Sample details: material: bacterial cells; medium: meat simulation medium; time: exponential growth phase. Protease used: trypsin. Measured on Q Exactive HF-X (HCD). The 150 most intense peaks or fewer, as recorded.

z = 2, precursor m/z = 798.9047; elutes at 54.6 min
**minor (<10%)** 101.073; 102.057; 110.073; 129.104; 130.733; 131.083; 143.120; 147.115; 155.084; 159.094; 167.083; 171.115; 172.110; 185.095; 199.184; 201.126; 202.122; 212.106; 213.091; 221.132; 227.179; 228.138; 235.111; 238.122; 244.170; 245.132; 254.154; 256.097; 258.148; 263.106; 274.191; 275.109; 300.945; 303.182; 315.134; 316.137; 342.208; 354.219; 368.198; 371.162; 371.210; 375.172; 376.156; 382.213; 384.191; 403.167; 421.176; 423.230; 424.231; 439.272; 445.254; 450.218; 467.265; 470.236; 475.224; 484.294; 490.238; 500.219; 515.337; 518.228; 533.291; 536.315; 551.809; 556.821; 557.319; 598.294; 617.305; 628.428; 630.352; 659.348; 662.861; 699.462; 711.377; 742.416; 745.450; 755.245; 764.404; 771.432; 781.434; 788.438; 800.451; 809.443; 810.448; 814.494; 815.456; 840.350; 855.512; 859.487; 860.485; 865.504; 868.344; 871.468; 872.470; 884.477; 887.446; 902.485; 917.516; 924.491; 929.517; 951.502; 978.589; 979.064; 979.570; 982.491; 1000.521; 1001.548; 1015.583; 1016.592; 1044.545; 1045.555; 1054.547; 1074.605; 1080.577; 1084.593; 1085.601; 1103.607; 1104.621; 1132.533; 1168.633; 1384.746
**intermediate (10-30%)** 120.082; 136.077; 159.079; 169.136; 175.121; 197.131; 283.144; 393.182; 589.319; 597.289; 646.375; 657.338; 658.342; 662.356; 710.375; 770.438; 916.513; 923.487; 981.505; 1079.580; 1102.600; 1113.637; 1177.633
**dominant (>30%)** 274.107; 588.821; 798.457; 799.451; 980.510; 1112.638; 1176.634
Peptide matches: {"TGDFPVGNVIFM[Oxidation]QR": 0.99}
Matched intensity: 59%
Protein: Lactoylglutathione lyase related lyase (C122C_0951, A0A9Q3SY66)
Location: 35-48
Species: Leuconostoc gasicomitatum
Assigned peaks: 101.073 (immonium Q) | 120.082 (immonium F) | 131.083 (a(2)) | 159.079 (b(2)) | 169.136 (internal-PV-CO) | 175.121 (y(1)) | 197.131 (internal-PV) | 235.111 (internal-DF-CO) | 245.132 (internal-FP) | 254.154 (internal-PVG) | 256.097 (b(3)-H2O) | 263.106 (internal-DF) | 274.107 (b(3)) | 275.109 (b(3) M+1) | 303.182 (y(2)) | 368.198 (internal-PVGN) | 393.182 (a(4)) | 403.167 (b(4)-H2O) | 421.176 (b(4)) | 450.218 (y(3)) | 467.265 (internal-PVGNV) | 490.238 (a(5)) | 500.219 (b(5)-H2O) | 518.228 (b(5)) | 533.291 (y(4)-CH4SO) | 556.821 (y(10)-CH4SO++) | 557.319 (y(10)-CH4SO++ M+1) | 588.821 (y(10)++) | 589.319 (y(10)++ M+1) | 597.289 (y(4)) | 598.294 (y(4) M+1) | 617.305 (b(6)) | 630.352 (y(11)-CH4SO++) | 646.375 (y(5)-CH4SO) | 662.356 (y(11)++) | 662.861 (y(11)++ M+1) | 710.375 (y(5)) | 711.377 (y(5) M+1) | 745.450 (y(6)-CH4SO) | 809.443 (y(6)) | 810.448 (y(6) M+1) | 859.487 (y(7)-CH4SO) | 860.485 (y(7)-CH4SO M+1) | 916.513 (y(8)-CH4SO) | 917.516 (y(8)-CH4SO M+1) | 923.487 (y(7)) | 924.491 (y(7) M+1) | 980.510 (y(8)) | 981.505 (y(8) M+1) | 1000.521 (b(10)) | 1015.583 (y(9)-CH4SO) | 1016.592 (y(9)-CH4SO M+1) | 1079.580 (y(9)) | 1080.577 (y(9) M+1) | 1112.638 (y(10)-CH4SO) | 1113.637 (y(10)-CH4SO M+1) | 1176.634 (y(10)) | 1177.633 (y(10) M+1)